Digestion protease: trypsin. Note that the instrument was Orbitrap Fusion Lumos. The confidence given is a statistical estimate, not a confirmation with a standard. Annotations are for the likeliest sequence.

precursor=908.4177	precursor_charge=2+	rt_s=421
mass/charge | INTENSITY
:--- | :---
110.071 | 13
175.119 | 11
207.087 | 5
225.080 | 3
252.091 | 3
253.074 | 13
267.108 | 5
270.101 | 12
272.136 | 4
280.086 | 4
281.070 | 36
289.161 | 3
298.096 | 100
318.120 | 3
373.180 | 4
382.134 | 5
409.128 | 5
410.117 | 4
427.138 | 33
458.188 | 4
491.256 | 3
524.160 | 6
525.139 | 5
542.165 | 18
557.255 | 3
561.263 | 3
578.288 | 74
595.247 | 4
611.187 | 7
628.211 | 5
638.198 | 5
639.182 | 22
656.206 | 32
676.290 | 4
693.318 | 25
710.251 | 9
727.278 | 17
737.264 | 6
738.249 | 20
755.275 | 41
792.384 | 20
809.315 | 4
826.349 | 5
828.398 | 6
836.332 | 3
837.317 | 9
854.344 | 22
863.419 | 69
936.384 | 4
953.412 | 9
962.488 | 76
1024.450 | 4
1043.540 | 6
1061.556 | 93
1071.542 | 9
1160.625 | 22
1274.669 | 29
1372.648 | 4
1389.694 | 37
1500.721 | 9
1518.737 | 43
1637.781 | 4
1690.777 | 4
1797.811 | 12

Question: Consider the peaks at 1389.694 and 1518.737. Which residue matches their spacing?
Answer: The two peaks differ by 129.043; this matches glutamate (E), residue mass 129.043.

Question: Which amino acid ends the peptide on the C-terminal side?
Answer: Arginine, symbol R.

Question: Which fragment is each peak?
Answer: y1+ +R at 175.12, y2+ +N at 289.16, y4+ +TT at 491.26, y5+ +S at 578.29, y6+ +D at 693.32, y7+ +V at 792.38, y8+ +A at 863.42, y9+ +V at 962.49, y10+ +V at 1061.56, y11+ +V at 1160.63, y12+ +N at 1274.67, y13+ +D at 1389.69, y14+ +E at 1518.74, y15++ +H at 828.40, b2+ +C[Carbamidomethyl]H at 298.10, b3+ +E at 427.14, b4+ +D at 542.17, b5+ +N at 656.21, b6+ +V at 755.28, b7+ +V at 854.34, b8+ +V at 953.41, b9+ +A at 1024.45, y2-NH3+ at 272.14, y3-NH3+ at 373.18, y5-NH3+ at 561.26, y6-NH3+ at 676.29, y10-H2O+ at 1043.54, y14-H2O+ at 1500.72, y15-H2O+ at 1637.78, b2-H2O+ at 280.09, b3-H2O+ at 409.13, b4-H2O+ at 524.16, b5-H2O+ at 638.20, b5-NH3+ at 639.18, b6-H2O+ at 737.26, b6-NH3+ at 738.25, b7-H2O+ at 836.33, b7-NH3+ at 837.32, b8-NH3+ at 936.38, a2+ at 270.10, a5+ at 628.21, a6+ at 727.28, a7+ at 826.35, internal-HE at 267.11, internal-HED at 382.13, internal-EDNV at 458.19, imm H at 110.07

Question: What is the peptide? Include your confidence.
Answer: C[Carbamidomethyl]HEDNVVVAVDSTTNR (prob. 99%)

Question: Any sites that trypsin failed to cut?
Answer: It has none.